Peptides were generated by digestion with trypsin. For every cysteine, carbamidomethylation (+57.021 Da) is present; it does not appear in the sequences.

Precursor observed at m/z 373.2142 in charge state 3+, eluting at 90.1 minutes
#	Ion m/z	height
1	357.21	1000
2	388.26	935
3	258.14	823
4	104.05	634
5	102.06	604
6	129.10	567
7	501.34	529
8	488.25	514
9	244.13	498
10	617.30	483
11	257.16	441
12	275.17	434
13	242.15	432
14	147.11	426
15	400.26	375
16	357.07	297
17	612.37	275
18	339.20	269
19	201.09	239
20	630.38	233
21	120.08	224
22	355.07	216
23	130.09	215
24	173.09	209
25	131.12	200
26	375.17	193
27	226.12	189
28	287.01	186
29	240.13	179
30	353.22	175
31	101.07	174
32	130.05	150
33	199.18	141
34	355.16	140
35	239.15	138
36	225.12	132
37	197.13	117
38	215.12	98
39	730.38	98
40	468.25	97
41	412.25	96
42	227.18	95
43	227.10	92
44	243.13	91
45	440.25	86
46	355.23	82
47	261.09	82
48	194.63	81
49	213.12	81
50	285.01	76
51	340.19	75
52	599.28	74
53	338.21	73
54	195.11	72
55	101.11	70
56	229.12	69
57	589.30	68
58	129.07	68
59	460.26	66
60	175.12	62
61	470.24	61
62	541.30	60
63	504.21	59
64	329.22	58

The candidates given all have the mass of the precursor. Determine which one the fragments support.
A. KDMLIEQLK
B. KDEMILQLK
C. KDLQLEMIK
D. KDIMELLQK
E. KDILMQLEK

Choose D, KDIMELLQK.

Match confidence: near certain
Ions assigned:
357.21,b3
388.26,y3
258.14,y2-17
104.05,immonium M
102.06,immonium E
129.10,y1-18
501.34,y4
488.25,b4
244.13,b2
617.30,b5
257.16,y2-18
275.17,y2
242.15,internal LQ
147.11,y1
612.37,y5-18
339.20,b3-18
630.38,y5
130.09,y1-17
226.12,b2-18
101.07,immonium Q
199.18,internal LL-28
225.12,internal EL-18
730.38,b6
227.18,internal LL
227.10,b2-17
243.13,internal EL
355.23,internal LLQ
261.09,internal ME
194.63,y3^2+
340.19,b3-17
599.28,b5-18
101.11,a1
229.12,internal DI
589.30,a5
460.26,a4
470.24,b4-18
329.22,a3